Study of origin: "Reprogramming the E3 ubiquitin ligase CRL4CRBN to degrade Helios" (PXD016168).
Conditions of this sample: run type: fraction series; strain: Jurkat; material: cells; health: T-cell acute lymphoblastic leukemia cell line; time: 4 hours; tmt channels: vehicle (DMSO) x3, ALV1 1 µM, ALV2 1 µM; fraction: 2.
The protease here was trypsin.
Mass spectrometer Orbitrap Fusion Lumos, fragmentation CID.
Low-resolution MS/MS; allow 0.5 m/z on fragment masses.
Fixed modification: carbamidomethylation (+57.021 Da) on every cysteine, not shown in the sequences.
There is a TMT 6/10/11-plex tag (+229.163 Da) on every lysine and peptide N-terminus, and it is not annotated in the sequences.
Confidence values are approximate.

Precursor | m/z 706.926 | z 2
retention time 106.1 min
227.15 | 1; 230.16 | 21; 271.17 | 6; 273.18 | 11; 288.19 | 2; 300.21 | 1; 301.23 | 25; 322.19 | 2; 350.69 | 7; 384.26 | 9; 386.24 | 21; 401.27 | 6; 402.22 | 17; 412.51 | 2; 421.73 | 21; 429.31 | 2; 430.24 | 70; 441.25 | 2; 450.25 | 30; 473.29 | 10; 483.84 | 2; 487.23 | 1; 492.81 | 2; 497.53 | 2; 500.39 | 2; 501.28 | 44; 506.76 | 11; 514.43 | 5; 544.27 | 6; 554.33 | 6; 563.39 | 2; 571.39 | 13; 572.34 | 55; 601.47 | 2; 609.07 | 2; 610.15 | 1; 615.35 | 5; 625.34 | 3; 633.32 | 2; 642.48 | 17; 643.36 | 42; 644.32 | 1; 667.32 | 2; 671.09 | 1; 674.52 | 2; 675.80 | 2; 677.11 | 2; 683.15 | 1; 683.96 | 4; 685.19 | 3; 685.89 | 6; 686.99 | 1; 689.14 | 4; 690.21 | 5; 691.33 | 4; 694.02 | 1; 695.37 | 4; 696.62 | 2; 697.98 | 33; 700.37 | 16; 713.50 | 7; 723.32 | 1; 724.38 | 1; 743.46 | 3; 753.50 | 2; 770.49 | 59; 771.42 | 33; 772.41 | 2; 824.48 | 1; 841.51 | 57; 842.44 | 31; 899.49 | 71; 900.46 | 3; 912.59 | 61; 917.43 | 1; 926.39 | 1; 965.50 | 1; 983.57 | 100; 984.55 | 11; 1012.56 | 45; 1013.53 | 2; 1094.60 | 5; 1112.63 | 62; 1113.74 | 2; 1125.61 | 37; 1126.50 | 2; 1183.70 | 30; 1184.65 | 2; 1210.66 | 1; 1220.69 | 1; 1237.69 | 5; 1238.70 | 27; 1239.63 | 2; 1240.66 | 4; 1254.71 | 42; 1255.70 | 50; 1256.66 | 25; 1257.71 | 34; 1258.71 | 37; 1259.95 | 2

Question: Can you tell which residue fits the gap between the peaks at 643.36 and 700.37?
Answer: The distance between the peaks is 57.01, which fits the residue mass of glycine (G), 57.02.

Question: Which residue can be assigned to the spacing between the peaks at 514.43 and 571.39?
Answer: Peak-to-peak difference 56.96; matches glycine (G), residue mass 57.02.

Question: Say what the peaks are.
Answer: 983.57 is y11, 899.49 is b9, 430.24 is b2, 1112.63 is y12, 912.59 is y10, 770.49 is y8, 841.51 is y9, 572.34 is b4, 1012.56 is b10, 501.28 is b3, 643.36 is b5, 1125.61 is b11, 697.98 is p-H2O++, 1238.70 is b12, 301.23 is b1, 421.73 is y9++, 386.24 is y8++, 642.48 is y6, 402.22 is a2, 700.37 is b6, 571.39 is y5, 984.55 is y11 isotope, 273.18 is a1, 473.29 is a3, 384.26 is y3-NH3, 713.50 is y7, 544.27 is a4, 401.27 is y3, 271.17 is y2-NH3, 514.43 is y4, 1094.60 is y12-H2O, 615.35 is a5, 625.34 is b5-H2O, 743.46 is a7, 900.46 is b9 isotope, 1113.74 is y12 isotope, 1239.63 is b12 isotope, 1126.50 is b11 isotope, 288.19 is y2, 1013.53 is b10 isotope, 644.32 is b5 isotope

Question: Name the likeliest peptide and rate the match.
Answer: AEAAAGAAGILLR - secure, 99%

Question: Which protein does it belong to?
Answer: Homologous-pairing protein 2 homolog (PSMC3IP, Q9P2W1), residues 6 to 18.

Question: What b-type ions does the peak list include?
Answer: b1, b2, b3, b4, b5, b6, b9, b10, b11 and b12.

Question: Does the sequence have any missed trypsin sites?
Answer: It has none.

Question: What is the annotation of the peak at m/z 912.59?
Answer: The ion observed at m/z 912.59 is y10. It represents the last 10 residues (AAGAAGILLR), charge 1+.